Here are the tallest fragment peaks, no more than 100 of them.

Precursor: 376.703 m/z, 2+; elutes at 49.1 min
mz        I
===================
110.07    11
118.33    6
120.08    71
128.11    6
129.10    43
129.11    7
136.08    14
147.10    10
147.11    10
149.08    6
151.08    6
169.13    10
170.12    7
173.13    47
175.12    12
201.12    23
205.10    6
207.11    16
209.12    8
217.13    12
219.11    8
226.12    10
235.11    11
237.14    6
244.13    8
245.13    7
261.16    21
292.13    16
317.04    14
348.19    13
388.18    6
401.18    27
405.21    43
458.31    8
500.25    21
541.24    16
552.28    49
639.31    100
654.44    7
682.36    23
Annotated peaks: 147.11 (y1 +K), 261.16 (y2 +N), 552.28 (y5 +FGS), 639.31 (y6 +S), 201.12 (b2 +IS), 348.19 (b3 +F), 405.21 (b4 +G), 129.10 (y1-H2O), 244.13 (y2-NH3), 388.18 (y4-NH3), 173.13 (a2), 205.10 (int. FG), 207.11 (int. SF-CO), 235.11 (int. SF), 292.13 (int. SFG), 120.08 (Imm-F)
Top candidate: ISFGSNK 0.99
Chemical formula: C33H53N9O11 | Calculated mass: 751.3865 Da | Share of listed intensity explained: 65% | Bonds covered: 6 of 6 | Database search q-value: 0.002 | Protein match: 2-oxoglutarate dehydrogenase, mitochondrial (KGD1, P20967) | Position in protein: 147-153 | Species: Saccharomyces cerevisiae | Neutral mass: 751.391 Da | Stretches of unproven order: none

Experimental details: Species sampled: Saccharomyces cerevisiae. Digestion protease: trypsin. Ions fragmented via HCD.